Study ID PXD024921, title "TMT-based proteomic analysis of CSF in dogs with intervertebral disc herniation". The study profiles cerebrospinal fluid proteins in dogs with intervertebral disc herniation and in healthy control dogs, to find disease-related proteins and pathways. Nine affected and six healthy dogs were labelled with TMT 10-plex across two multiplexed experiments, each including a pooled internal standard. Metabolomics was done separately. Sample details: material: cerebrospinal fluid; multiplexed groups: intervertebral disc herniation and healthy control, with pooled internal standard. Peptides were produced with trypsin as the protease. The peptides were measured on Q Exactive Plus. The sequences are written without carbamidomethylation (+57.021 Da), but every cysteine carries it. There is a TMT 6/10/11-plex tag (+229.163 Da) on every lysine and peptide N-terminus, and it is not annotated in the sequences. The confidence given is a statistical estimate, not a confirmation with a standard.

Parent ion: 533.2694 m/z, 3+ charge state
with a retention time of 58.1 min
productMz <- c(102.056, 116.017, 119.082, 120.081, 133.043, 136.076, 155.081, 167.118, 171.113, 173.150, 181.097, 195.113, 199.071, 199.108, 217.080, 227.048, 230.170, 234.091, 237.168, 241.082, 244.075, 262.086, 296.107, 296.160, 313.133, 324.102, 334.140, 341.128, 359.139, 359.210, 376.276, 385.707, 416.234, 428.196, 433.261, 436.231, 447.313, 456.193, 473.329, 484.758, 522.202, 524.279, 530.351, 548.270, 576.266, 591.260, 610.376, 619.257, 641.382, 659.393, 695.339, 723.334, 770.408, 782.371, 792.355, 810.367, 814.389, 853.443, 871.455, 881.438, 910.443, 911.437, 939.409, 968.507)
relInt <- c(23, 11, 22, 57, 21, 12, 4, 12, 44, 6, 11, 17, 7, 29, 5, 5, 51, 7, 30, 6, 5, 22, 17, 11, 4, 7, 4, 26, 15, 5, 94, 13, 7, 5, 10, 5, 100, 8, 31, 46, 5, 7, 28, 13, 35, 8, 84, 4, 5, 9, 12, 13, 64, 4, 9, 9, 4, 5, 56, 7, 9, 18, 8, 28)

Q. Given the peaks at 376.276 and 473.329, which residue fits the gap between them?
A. The distance between the peaks is 97.053, which fits the residue mass of proline (P), 97.053.

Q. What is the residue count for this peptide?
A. Its length is 10 residues.

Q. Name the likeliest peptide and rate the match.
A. EGCFSEEGPK (very high, 99%)

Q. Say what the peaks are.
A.
- 102.056: E immonium
- 120.081: F immonium
- 133.043: C(cam) immonium
- 230.170: cleaved tag
- 237.168: y2^2
- 359.210: b1
- 376.276: y1
- 416.234: b2
- 473.329: y2
- 530.351: y3
- 548.270: a3
- 576.266: b3
- 641.382: y4-H2O
- 659.393: y4
- 695.339: a4
- 723.334: b4
- 782.371: a5
- 792.355: b5-H2O
- 810.367: b5
- 939.409: b6